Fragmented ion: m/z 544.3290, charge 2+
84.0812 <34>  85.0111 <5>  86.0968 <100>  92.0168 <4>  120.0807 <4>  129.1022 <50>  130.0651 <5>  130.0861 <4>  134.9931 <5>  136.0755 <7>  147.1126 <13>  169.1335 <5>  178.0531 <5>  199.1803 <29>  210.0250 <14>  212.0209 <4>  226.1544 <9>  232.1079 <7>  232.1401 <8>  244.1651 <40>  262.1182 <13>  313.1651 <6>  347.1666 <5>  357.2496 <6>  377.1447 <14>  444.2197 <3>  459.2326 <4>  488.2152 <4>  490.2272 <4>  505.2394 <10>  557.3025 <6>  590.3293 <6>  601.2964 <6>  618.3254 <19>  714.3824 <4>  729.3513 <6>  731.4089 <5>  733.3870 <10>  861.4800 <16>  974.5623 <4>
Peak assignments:
147.1126  y1
244.1651  y2
357.2496  y3
733.3870  y6
861.4800  y7
974.5623  y8
731.4089  b6
129.1022  y1-H2O
130.0861  y1-NH3
226.1544  b4-H2O(2+)
714.3824  b6-NH3
199.1803  a2
262.1182  internal NF
377.1447  internal NFD
490.2272  internal NFDI
505.2394  internal KNFD
84.0812  imm K-NH3
86.0968  imm L/I
120.0807  imm F
Match: IIKNFDIPK
How sure: almost certain, 99%
PTMs: none
Theoretical neutral mass: 1086.6437 Da
Bonds covered: 6 of 8
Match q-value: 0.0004
Taxon: Homo sapiens
Measured neutral mass: 1086.643 Da
Termini: one end was not made by the enzyme

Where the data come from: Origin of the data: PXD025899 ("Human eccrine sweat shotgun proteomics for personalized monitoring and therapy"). Source species: Homo sapiens. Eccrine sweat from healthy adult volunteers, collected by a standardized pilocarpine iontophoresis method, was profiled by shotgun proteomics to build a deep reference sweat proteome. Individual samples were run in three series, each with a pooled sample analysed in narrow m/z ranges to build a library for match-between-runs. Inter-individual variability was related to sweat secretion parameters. Conditions of this sample: material: eccrine sweat; clinical group: healthy. Protease used: trypsin. For these measurements the instrument was Q Exactive Plus. Note that fragments of known charge are reported as if singly charged.